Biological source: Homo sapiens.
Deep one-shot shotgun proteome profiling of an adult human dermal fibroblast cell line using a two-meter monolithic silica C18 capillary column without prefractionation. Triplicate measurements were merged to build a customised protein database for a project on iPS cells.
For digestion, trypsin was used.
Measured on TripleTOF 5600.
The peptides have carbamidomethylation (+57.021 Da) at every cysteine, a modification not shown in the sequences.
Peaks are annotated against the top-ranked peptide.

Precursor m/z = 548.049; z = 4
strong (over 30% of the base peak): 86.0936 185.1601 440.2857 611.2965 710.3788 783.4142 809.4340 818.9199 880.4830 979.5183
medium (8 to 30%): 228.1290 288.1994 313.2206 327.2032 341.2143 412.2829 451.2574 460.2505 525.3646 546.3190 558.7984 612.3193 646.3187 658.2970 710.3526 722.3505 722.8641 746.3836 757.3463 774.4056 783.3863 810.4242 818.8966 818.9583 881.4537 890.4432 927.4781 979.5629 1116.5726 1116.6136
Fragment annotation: {"y2 +LR": 288.1994, "y3 +Y": 451.2574, "y4 +C": 611.2965, "y5 +V": 710.3526, "y6 +V": 809.4340, "y7 +A": 880.4830, "y9 +HV": 1116.6136, "y9^2+": 558.7984, "y13^2+": 783.3863, "y14^2+ +A": 818.9199, "b4": 327.2032, "b5 +L": 440.2857, "y12-NH3^2+": 746.3836, "y13-H2O^2+": 774.4056, "Imm-L/I": 86.0936}
Sequence: VIGGLLAGQTYHVAVVCYLR
Probability correct: 0.99
Mods: only the fixed ones; Monoisotopic mass: 2188.1827 Da; Share of listed intensity explained: 47%; Bond coverage: 11 of 19; Source protein: Collagen alpha-3(VI) chain (COL6A3, P12111); Residues: 3044-3063; Organism: Homo sapiens; Measured neutral mass: 2188.167 Da; Stretches of unproven order: V1-G4, G8-Y11, H12-V13, L19-R20